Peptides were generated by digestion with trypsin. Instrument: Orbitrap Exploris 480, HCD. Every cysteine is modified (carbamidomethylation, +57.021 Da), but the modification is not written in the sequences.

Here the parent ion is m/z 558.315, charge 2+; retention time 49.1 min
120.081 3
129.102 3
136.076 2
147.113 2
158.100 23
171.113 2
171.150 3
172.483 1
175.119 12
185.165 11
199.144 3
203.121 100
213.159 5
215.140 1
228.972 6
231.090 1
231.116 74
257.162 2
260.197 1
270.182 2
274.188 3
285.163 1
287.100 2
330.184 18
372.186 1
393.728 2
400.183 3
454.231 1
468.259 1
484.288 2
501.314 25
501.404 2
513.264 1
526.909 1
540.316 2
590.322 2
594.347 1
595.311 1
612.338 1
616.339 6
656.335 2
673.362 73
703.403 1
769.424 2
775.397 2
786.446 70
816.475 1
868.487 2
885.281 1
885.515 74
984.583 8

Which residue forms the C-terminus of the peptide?
That is arginine (R).

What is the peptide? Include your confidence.
MVVLGDNLVR
Probability correct: 99%
Other contenders: -

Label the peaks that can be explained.
y(1)	175.12
y(2)	274.19
y(4)	501.31
y(5)	616.34
y(6)	673.36
y(7)	786.45
y(7) 2+	393.73
y(8)	885.52
y(9)	984.58
b(2)	231.12
b(3)	330.18
y(2)-NH3	257.16
y(4)-NH3	484.29
y(6)-NH3	656.34
y(7)-NH3	769.42
y(8)-NH3	868.49
a(2)	203.12
internal LG	171.11
internal VV-CO	171.15
internal VL-CO	185.17
internal VV	199.14
internal VL	213.16
internal VLG	270.18
internal GDN	287.10
internal LGDN	400.18

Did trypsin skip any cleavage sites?
Missed cleavages: none.

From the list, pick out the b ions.
b2 and b3.

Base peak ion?
The peak at m/z 203.121 is the ion a(2), which here means the first 2 residues (MV), charge 1+, minus CO.